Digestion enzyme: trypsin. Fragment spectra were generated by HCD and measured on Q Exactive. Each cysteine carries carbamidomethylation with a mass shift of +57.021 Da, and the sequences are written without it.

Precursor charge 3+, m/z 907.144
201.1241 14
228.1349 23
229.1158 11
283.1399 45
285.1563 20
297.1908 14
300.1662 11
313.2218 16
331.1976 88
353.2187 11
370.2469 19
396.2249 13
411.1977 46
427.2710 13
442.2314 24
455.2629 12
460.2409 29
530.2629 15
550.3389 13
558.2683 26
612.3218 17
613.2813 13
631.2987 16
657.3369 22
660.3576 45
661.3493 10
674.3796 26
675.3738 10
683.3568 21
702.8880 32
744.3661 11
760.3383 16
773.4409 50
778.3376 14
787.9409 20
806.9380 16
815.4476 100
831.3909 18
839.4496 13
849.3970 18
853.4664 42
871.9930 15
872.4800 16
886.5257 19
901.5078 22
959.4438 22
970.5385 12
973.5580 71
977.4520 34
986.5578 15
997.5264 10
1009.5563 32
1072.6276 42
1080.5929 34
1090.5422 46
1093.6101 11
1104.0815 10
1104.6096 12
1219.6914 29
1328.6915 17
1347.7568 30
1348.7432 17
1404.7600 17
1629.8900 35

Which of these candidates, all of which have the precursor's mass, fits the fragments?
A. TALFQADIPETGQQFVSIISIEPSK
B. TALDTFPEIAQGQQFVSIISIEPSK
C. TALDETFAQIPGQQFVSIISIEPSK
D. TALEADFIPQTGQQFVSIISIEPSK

Answer: C
Matched b and y fragment ions: 10 for A, 10 for B, 17 for C and 11 for D.

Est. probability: 0.99
Matched peaks: 201.1241 [internal-SI]; 283.1399 [internal-PGQ]; 331.1976 [y3]; 396.2249 [internal-QIPG]; 411.1977 [internal-PGQQ]; 442.2314 [y4-H2O]; 460.2409 [y4]; 558.2683 [internal-PGQQF]; 613.2813 [b6-H2O]; 631.2987 [b6]; 657.3369 [internal-PGQQFV]; 660.3576 [y6]; 674.3796 [y12²⁺]; 773.4409 [y7]; 806.9380 [y15-NH3²⁺]; 815.4476 [y15²⁺]; 831.3909 [b8-H2O]; 849.3970 [b8]; 871.9930 [y16²⁺]; 886.5257 [y8]; 959.4438 [b9-H2O]; 973.5580 [y9]; 977.4520 [b9]; 1072.6276 [y10]; 1090.5422 [b10]; 1219.6914 [y11]; 1347.7568 [y12]; 1629.8900 [y15]